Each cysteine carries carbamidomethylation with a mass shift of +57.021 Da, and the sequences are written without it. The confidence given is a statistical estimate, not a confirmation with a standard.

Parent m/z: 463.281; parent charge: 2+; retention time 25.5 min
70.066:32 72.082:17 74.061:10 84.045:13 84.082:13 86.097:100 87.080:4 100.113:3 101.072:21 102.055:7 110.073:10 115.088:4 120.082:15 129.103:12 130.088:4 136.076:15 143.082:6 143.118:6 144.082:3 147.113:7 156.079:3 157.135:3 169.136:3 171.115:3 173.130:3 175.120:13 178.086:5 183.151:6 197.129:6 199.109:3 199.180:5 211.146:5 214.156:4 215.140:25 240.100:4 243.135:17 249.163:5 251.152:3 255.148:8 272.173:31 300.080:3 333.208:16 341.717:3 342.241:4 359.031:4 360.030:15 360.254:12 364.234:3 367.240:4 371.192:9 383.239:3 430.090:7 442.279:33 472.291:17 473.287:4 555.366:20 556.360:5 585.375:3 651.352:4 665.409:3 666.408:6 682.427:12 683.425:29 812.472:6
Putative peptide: LEQLGIPR (prob. 0.99)
Chemical formula: C41H72N12O12
Calculated monoisotopic mass: 924.5393 Da
Explained intensity: 56%
Protein match: Rho GTPase-activating protein 1 (ARHGAP1, Q07960)
Position in protein: 201-208
Peaks accounted for: {"imm(P)": 70.066, "imm(E-18)": 84.045, "imm(L/I)": 86.097, "imm(Q)": 101.072, "imm(E)": 102.055, "internal-LG-28": 143.118, "internal-LG": 171.115, "y1": 175.120, "internal-IP-28": 183.151, "internal-IP": 211.146, "a2": 215.140, "b2": 243.135, "y2-17": 255.148, "y2": 272.173, "b3": 371.192, "y4": 442.279, "y5": 555.366, "y6": 683.425, "y7": 812.472}

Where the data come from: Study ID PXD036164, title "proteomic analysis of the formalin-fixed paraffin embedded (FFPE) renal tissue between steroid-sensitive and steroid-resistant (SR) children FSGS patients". The material is from Homo sapiens. The sample: material: kidney biopsy, formalin-fixed paraffin-embedded; clinical group: focal segmental glomerulosclerosis (children). Cleaved with trypsin. The peptide ions were fragmented by HCD; the mass spectrometer was Q Exactive HF.